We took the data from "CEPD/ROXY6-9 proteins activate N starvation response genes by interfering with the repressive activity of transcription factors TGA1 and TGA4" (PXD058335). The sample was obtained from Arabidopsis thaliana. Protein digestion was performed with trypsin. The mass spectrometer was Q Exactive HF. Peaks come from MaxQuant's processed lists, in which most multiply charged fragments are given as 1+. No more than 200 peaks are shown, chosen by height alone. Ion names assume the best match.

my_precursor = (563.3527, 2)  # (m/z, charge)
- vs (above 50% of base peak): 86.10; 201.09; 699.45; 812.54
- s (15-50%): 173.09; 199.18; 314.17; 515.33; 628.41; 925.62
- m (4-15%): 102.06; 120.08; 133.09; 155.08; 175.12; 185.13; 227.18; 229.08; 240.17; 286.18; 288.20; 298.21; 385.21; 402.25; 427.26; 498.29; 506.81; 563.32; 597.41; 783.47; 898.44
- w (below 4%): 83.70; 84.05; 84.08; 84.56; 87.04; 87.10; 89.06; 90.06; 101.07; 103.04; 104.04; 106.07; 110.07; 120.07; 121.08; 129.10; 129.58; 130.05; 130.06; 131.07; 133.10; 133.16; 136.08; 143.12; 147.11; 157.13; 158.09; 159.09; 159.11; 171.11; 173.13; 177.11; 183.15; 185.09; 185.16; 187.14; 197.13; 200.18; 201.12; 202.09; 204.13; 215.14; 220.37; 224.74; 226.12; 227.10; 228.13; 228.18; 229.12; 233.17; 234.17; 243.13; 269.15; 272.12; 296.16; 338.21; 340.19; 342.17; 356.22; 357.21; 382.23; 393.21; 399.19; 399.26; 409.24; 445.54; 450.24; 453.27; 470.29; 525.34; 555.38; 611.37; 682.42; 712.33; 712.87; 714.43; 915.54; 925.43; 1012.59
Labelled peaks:
| m/z | ion |
|---|---|
| 175.12 | y1 +R |
| 288.20 | y2 +L |
| 402.25 | y3 +N |
| 515.33 | y4 +I |
| 628.41 | y5 +L |
| 699.45 | y6 +A |
| 812.54 | y7 +L |
| 925.62 | y8 +I |
| 201.09 | b2 +AE |
| 314.17 | b3 +I |
| 427.26 | b4 +L |
| 498.29 | b5 +A |
| 611.37 | b6 +L |
| 158.09 | y1-NH3 |
| 682.42 | y6-NH3 |
| 296.16 | b3-H2O |
| 409.24 | b4-H2O |
| 173.09 | a2 |
| 286.18 | a3 |
| 399.26 | a4 |
| 157.13 | internal LA-CO |
| 185.13 | internal LA |
| 199.18 | internal IL-CO |
| 215.14 | internal EI-CO |
| 227.18 | internal IL |
| 228.13 | internal IN |
| 243.13 | internal EI |
| 298.21 | internal ILA |
| 338.21 | internal EIL-H2O |
| 356.22 | internal EIL |
| 84.05 | imm E-H2O |
| 86.10 | imm L/I |
| 102.06 | imm E |
| 87.10 | imm L/I isotope |
| 200.18 | internal IL-CO isotope |
| 202.09 | b2 isotope |
| 228.18 | internal IL isotope |
Rank 1: AEILALINLR - 0.99
PTMs: none
Chemical formula: C51H92N14O14
Calculated monoisotopic mass: 1124.6917 Da
Precursor mass error: -0.8 ppm
Explained intensity: 80%
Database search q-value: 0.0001
Precursor neutral mass: 1124.691 Da
Stretches of unproven order: A1-E2